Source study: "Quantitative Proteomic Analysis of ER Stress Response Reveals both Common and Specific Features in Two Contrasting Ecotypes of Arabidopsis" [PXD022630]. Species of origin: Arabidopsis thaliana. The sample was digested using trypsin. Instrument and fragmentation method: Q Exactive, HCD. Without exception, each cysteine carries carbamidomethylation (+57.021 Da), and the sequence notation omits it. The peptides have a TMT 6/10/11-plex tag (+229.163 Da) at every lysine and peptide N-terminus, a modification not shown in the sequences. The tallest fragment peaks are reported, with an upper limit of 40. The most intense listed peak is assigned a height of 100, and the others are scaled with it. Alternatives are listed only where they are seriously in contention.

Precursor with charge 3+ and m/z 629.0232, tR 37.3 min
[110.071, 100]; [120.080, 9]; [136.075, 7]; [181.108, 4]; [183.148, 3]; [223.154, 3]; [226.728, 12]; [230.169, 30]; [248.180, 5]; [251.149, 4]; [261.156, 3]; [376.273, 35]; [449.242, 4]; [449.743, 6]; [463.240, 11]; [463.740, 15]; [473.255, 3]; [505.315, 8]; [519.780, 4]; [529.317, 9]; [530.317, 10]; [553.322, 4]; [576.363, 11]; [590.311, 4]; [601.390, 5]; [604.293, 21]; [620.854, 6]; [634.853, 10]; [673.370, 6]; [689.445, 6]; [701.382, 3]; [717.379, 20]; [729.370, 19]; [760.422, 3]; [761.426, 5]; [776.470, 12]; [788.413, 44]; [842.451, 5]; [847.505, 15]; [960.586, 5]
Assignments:
immonium H 110.07
b6 788.41
y1 376.27
intact tag 230.17
b4 604.29
b5 717.38
y6 847.51
y5 776.47
b7++ 463.24
y2 505.32
y4 689.45
y7 960.59
b8++ 519.78
internal-HL 251.15
b3 473.26
internal-HL-CO 223.15
a6 760.42
ID: ADGMIAHLASLAEK
Certainty: secure, 99%
Mods: only the fixed ones
Formula: C77[13C]8H143N19[15N]2O24S
Matched intensity: 66%
Bonds covered: 10 of 13
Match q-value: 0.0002
Residues the ladder does not order: A1-G3, L11-A12